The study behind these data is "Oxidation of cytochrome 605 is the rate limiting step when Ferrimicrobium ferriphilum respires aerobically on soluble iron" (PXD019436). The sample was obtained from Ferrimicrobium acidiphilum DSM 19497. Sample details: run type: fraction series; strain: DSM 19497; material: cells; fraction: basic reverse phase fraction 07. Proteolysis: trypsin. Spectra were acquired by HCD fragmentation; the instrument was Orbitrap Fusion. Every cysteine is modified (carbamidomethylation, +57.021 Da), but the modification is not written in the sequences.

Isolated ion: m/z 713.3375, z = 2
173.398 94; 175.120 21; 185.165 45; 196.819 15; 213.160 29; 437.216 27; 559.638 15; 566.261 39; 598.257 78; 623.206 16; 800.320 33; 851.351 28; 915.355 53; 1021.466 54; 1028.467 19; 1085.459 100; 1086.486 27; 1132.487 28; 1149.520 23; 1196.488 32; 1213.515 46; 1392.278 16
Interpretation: IVQGIDSM[Oxidation]EFDR
How sure: 0.99
Mods: oxidation on M8 | Chemical formula: C60H96N16O22S | Share of listed intensity explained: 72% | Bonds covered: 7 of 11 | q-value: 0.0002 | Source protein: Pyruvate, phosphate dikinase (ppdK, A0A0D8FS54) | Protein's organism: Ferrimicrobium acidiphilum | Observed mass: 1424.660 Da | Order not fixed by the main ion series: I1-V2, G4-I5, S7-M8, F10-D11
Matched peaks:
y1 175.120
y3 437.216
y4 566.261
y6 800.320
y7 915.355
y9 1085.459
y10 1213.515
b2 213.160
y7-CH4SO 851.351
y9-CH4SO 1021.466
y10-CH4SO 1149.520
y10-NH3 1196.488
y10-H2O(2+) 598.257
a2 185.165